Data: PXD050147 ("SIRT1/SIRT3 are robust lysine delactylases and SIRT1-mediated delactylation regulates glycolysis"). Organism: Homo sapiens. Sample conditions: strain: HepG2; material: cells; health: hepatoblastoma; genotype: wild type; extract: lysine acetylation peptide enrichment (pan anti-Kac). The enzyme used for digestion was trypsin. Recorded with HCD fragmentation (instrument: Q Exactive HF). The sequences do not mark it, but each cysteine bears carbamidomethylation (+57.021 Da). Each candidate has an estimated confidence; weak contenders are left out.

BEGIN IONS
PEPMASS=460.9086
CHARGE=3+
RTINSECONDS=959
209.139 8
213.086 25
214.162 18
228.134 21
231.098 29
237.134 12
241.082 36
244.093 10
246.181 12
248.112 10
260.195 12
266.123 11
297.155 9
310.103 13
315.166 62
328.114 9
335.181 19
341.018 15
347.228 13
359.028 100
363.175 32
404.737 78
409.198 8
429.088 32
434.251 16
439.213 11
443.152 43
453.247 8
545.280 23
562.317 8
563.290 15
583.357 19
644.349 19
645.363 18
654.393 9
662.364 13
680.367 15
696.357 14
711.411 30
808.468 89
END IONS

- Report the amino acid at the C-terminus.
  Lysine, written K.

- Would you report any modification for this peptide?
  Yes. Mods: acetylation on K5.

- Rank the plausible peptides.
  EESGK[Acetyl]PGAHVTVK
Confidence: firm, 99%
Also possible: -

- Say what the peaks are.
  [(246.18, "y2 +VK"), (347.23, "y3 +T"), (583.36, "y5 +HV"), (654.39, "y6 +A"), (711.41, "y7 +G"), (808.47, "y8 +P"), (404.74, "y8^2"), (241.08, "b2-18"), (328.11, "b3-18"), (231.10, "a2"), (266.12, "GAH internal"), (297.16, "SGK[Acetyl]-18 internal"), (315.17, "SGK[Acetyl] internal"), (363.18, "PGAH internal"), (563.29, "PGAHVT internal")]